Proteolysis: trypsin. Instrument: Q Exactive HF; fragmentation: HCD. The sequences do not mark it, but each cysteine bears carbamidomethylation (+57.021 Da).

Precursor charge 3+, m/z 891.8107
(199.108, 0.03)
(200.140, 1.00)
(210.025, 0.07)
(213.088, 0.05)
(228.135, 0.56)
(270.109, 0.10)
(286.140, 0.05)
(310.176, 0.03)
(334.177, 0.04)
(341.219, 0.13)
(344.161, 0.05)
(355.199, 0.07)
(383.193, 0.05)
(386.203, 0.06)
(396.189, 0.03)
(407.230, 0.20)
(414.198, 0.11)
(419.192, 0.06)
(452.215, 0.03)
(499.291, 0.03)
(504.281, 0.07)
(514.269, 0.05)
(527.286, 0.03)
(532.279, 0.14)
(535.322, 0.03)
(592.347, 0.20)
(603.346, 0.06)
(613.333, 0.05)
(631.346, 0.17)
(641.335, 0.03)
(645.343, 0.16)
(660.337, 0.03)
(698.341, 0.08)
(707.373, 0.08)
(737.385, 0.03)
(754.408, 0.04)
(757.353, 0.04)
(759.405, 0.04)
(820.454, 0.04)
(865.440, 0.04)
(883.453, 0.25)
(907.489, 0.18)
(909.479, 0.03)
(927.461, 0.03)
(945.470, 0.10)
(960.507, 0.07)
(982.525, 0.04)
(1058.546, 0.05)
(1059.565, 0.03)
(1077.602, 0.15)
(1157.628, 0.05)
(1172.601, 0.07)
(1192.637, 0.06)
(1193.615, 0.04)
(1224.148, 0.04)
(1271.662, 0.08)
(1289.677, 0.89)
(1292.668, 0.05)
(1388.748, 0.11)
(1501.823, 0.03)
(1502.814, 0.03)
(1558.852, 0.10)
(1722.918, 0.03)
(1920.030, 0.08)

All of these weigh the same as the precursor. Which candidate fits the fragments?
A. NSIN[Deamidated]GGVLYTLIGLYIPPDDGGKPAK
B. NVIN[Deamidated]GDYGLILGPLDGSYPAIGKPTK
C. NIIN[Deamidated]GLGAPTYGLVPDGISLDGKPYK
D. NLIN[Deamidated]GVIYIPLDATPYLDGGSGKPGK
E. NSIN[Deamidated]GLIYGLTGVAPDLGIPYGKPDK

C, sequence NIIN[Deamidated]GLGAPTYGLVPDGISLDGKPYK.

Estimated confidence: high
Annotation: 199.11: internal PT | 200.14: a2 | 213.09: internal PD | 228.14: b2 | 270.11: internal PDG | 286.14: internal IN[Deamidated]G | 310.18: y2 | 334.18: internal YGL | 341.22: b3 | 383.19: internal PDGI | 407.23: y3 | 419.19: internal PTYG | 532.28: internal PTYGL | 535.32: y4 | 592.35: y5 | 631.35: internal PTYGLV | 645.34: y12 2+ | 707.37: y6 | 737.39: b8-NH3 | 754.41: b8 | 820.45: y7 | 907.49: y8 | 960.51: y18 2+ | 1077.60: y10 | 1172.60: b12 | 1192.64: y11 | 1271.66: y12-H2O | 1289.68: y12 | 1388.75: y13 | 1501.82: y14 | 1502.81: y14 13C | 1558.85: y15 | 1920.03: y18